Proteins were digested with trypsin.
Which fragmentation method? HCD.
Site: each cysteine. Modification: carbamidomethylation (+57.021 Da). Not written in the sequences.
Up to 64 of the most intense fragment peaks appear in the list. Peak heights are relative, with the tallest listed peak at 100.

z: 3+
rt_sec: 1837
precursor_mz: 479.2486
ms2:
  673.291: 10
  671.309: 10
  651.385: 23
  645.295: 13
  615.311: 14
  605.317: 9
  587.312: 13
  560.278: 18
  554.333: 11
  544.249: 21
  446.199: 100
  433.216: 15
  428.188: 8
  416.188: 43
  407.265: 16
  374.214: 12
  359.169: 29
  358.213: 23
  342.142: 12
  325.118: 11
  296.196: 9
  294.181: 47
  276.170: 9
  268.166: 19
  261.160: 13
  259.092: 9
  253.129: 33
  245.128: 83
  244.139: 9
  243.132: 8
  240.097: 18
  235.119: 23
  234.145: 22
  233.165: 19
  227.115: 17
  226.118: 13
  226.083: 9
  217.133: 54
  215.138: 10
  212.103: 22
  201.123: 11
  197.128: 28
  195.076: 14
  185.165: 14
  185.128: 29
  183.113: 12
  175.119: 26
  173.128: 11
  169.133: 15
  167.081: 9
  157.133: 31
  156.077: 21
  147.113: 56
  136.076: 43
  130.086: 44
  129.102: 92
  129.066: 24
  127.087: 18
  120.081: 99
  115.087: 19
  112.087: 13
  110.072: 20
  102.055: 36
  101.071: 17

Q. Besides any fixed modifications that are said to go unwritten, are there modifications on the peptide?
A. None.

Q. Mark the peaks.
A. 147.113 = y1, 294.181 = y2, 407.265 = y3, 554.333 = y4, 651.385 = y5, 244.139 = b2, 446.199 = b4, 671.309 = b6, 129.102 = y1-H2O, 130.086 = y1-NH3, 276.170 = y2-H2O, 227.115 = b2-NH3, 428.188 = b4-H2O, 358.213 = int PFI, 359.169 = int RSD, 101.071 = Imm-Q, 112.087 = Imm-R-NH3, 120.081 = Imm-F

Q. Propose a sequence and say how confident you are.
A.
- SRSDPQNPFIFK - high

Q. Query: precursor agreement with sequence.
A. Since the calculated m/z is 479.2491, the error works out to -1.1 ppm.